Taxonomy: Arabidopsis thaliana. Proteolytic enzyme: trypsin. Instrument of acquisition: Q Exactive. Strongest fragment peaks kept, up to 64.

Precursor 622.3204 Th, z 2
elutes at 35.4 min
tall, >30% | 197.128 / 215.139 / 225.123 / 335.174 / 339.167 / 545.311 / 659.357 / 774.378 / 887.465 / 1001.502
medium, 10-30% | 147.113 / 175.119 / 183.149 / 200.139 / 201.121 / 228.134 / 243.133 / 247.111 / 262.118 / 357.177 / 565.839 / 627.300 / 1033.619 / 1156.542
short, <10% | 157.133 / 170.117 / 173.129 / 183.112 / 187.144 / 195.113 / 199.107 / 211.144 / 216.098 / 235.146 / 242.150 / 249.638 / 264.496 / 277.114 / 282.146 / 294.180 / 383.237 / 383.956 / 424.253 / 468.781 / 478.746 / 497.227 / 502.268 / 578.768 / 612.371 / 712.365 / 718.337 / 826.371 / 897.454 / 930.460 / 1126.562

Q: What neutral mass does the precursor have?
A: The calculation (m/z − 1.00728) × 2 returns 1242.626 Da.

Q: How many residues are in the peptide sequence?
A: A total of 11 residues.

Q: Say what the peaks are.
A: 147.113 = y(1) | 335.174 = y(3) | 545.311 = y(5) | 659.357 = y(6) | 774.378 = y(7) | 887.465 = y(8) | 1001.502 = y(9) | 243.133 = b(2) | 357.177 = b(3) | 225.123 = b(2)-H2O | 339.167 = b(3)-H2O | 215.139 = a(2) | 183.149 = int PL-CO | 200.139 = int IN-CO | 211.144 = int PL | 228.134 = int IN

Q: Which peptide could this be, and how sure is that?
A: EINLDNPLGMK (very high, 99%)

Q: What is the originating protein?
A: Ubiquitin carboxyl-terminal hydrolase 8 (UBP8, Q9C585), residues 314 to 324 (other genes whose proteins hold it: 3).

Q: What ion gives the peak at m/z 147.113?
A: The m/z 147.113 peak is y(1), meaning the last residue (K), charge 1+.